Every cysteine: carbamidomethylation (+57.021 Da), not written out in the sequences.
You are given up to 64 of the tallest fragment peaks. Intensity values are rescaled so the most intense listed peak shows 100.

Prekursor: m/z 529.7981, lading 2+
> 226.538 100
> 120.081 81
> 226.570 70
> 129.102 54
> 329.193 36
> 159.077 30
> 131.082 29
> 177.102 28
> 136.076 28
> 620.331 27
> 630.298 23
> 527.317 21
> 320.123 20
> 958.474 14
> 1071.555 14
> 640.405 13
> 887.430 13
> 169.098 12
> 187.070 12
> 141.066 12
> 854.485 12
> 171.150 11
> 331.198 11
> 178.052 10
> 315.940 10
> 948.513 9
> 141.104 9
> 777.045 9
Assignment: GFDVLPVSPK (0.99)
Modifications: none
Theoretical neutral mass: 1057.5808 Da
Precursor mass error: +0.8 ppm
Intensity explained: 34%
Bonds covered: 5 of 9
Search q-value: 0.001
Measured neutral mass: 1057.582 Da
Fragment matches:
331.20	y3
527.32	y5
640.41	y6
854.49	y8
320.12	b3
129.10	y1-H2O
177.10	a2
120.08	F immonium

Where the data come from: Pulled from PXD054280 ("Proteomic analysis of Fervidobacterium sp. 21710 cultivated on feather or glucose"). The study asks which enzymes the thermophilic anaerobic bacterium Fervidobacterium sp. 21710 uses to degrade chicken feather keratin. Cells were grown with feather or glucose as sole carbon source, and both the cellular proteome and the exoproteome were analysed by label-free shotgun proteomics and compared between feather and glucose cultures. The enzyme used for digestion was trypsin. Mass spectrometer used: Orbitrap Exploris 480.